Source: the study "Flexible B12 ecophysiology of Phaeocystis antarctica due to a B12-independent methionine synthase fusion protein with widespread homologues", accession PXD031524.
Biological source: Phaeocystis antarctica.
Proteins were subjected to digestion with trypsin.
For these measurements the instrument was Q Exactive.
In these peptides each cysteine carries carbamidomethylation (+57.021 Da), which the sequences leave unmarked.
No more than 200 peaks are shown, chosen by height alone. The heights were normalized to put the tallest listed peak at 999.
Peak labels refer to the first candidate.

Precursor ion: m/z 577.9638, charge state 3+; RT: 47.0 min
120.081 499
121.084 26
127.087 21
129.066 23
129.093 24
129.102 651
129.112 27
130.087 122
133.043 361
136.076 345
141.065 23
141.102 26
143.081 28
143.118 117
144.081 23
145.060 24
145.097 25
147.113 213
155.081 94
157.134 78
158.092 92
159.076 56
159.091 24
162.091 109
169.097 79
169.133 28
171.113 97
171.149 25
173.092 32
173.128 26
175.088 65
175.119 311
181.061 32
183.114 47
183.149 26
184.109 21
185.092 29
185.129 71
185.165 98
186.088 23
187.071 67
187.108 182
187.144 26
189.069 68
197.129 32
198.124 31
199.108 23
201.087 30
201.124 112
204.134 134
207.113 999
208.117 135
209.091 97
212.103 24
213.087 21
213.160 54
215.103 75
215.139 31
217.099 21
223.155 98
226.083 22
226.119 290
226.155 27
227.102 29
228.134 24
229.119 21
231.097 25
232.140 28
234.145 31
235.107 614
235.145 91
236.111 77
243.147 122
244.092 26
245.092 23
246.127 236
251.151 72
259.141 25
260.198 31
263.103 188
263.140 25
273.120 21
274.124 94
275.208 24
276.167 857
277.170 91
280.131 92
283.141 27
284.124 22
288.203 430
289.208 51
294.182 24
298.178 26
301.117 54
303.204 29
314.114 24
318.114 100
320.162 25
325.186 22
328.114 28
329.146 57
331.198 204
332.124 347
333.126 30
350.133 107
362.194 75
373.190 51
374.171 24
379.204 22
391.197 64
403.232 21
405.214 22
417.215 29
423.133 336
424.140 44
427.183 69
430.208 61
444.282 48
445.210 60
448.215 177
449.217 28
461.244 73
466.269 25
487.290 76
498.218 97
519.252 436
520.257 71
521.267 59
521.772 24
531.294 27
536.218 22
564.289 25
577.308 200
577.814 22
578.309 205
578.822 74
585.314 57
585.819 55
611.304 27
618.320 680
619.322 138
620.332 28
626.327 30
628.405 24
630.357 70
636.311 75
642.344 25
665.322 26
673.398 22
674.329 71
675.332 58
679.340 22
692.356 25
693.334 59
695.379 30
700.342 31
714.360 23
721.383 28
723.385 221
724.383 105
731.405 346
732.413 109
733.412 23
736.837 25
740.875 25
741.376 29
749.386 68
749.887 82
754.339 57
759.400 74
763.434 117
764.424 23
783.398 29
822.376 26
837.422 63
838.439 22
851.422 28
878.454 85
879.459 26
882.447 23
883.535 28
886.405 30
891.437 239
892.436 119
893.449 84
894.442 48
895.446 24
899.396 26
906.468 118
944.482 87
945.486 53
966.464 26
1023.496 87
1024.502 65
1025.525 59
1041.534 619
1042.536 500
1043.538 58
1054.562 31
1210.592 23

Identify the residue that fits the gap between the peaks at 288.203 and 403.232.
The residue mass of aspartate (D) is 115.027, which matches the gap of 115.029.

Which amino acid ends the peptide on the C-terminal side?
Arginine (R).

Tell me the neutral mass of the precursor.
1730.870 Da, which is the difference m/z − 1.00728 multiplied by 3.

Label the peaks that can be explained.
imm. F (120.081), imm. F isotope (121.084), imm. R (129.112), y1-NH3 (158.092), y1 (175.119), a2 (207.113), a2 isotope (208.117), b2-H2O (217.099), b2 (235.107), b2 isotope (236.111), internal PGQ (283.141), y2 (288.203), y2 isotope (289.208), internal DVN (329.146), b3-H2O (332.124), b3-H2O isotope (333.126), b3 (350.133), y3 (403.232), y9++ (521.267), y9++ isotope (521.772), y4 (531.294), y10++ (585.314), y10++ isotope (585.819), y5 (630.357), y11++ (642.344), b12++ (665.322), y13-NH3++ (740.875), y13-NH3++ isotope (741.376), y13++ (749.386), y13++ isotope (749.887), y6 (759.400), y8 (944.482), y8 isotope (945.486), y9 (1041.534), y9 isotope (1042.536), y9 2nd isotope (1043.538)

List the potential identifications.
SFDVNKPGQEVQDLR, very strong
Probably mixed in: DFCIVAGDTR, charge 2, m/z 577.27; its peaks: b2 (263.103), y2 (276.167), y3 (391.197), b3 (423.133), y4 (448.215), y5 (519.252), b4 (536.218), y6 (618.320), y7 (731.405), y8 (891.437)